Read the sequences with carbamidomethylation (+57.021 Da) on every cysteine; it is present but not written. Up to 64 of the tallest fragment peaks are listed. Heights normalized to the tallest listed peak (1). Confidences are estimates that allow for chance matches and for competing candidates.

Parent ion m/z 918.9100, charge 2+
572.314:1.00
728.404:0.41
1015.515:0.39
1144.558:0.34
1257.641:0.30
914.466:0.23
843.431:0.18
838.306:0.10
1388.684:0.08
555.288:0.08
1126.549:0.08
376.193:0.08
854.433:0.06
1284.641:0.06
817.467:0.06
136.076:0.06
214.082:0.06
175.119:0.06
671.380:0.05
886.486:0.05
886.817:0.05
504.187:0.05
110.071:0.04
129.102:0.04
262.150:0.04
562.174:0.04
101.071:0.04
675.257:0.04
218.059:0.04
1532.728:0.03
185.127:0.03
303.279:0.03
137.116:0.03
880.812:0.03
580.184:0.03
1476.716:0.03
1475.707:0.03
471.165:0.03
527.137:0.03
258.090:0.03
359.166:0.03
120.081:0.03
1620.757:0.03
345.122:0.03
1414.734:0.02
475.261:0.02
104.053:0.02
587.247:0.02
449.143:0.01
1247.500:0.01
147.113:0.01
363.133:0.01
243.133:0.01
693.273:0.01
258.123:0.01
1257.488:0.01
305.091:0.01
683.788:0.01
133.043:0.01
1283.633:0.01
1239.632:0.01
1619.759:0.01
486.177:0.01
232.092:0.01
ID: GCSGSMLETADGVPVNSR
Reliability: 99%
Matched intensity: 79%; Cleavages seen: 16 of 17; Observed mass: 1835.805 Da; Residues the ladder does not order: G1-C2
Explained peaks:
imm(M): 104.053
imm(C(cam)): 133.043
y1: 175.119
internal SGS-H2O: 214.082
b2: 218.059
internal SGS: 232.092
internal LE: 243.133
y2: 262.150
b3: 305.091
y3-NH3: 359.166
internal SGSM: 363.133
y3: 376.193
b5: 449.143
y4: 475.261
y5-NH3: 555.288
b6-H2O: 562.174
y5: 572.314
b6: 580.184
y6: 671.380
b7-H2O: 675.257
b7: 693.273
y7: 728.404
y8: 843.431
y9: 914.466
y10: 1015.515
y11-H2O: 1126.549
y11: 1144.558
y12-H2O: 1239.632
b13-H2O: 1247.500
y12: 1257.641
y13: 1388.684
y14: 1475.707
y14 isotope: 1476.716
y15: 1532.728
y16: 1619.759

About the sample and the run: The sample is from Homo sapiens. Sample conditions: strain: HEK293; material: cells; extract: total proteome; method: SILAC labelling; fraction: 02. Enzyme used for proteolysis: trypsin. The experiment used HCD for fragmentation.